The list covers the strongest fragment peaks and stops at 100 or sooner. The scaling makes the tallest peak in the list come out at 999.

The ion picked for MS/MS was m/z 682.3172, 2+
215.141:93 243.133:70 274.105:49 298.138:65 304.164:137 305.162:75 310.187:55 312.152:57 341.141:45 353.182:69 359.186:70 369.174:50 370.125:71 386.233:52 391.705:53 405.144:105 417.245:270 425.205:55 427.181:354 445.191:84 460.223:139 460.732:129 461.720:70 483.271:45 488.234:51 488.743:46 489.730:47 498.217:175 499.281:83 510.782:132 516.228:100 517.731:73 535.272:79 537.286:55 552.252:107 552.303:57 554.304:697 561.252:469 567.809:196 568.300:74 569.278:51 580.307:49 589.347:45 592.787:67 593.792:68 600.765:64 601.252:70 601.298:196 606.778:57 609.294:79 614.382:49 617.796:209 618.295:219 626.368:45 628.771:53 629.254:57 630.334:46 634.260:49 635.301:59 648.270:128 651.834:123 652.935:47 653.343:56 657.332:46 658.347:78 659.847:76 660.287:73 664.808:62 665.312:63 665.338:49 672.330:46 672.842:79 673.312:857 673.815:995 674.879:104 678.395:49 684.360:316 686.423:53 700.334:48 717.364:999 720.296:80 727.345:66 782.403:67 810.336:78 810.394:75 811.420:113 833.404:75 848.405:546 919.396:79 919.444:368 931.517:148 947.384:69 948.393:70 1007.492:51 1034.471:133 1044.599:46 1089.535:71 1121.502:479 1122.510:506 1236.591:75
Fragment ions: y2 304.164, y3 417.245, y4 554.304, y5 717.364, y5²⁺ 359.186, y6 848.405, y7 919.444, y7²⁺ 460.223, y8 1034.471, y8²⁺ 517.731, y9 1121.502, y9²⁺ 561.252, y10²⁺ 617.796, b2 243.133, b4 445.191, b5 516.228, b7 810.336, b8 947.384, y5-NH3 700.334, y9-H2O²⁺ 552.252, b3-H2O 312.152, b4-H2O 427.181, b5-H2O 498.217, b6-H2O 629.254, a2 215.141, a5 488.234, a8 919.396, prec-H2O²⁺ 673.312, internal-SDAM 405.144, y10²⁺ isotope 618.295, prec-H2O²⁺ isotope 673.815, b8 isotope 948.393, y9 isotope 1122.510
Best hit: ELSDAMYHIER
ID confidence: secure, 99%
Modified residues: none
Chemical formula: C58H90N16O20S
Theoretical neutral mass: 1362.6238 Da
Bond coverage: 9 of 10

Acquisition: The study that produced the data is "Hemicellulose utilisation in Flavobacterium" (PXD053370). Biological source: Flavobacterium sp. F52. Sample conditions: strain: DSM2064 (UW101); material: whole cells; medium: minimal A medium with xyloglucan. The peptides result from digestion with trypsin. Measurements were performed with Orbitrap Fusion as the instrument.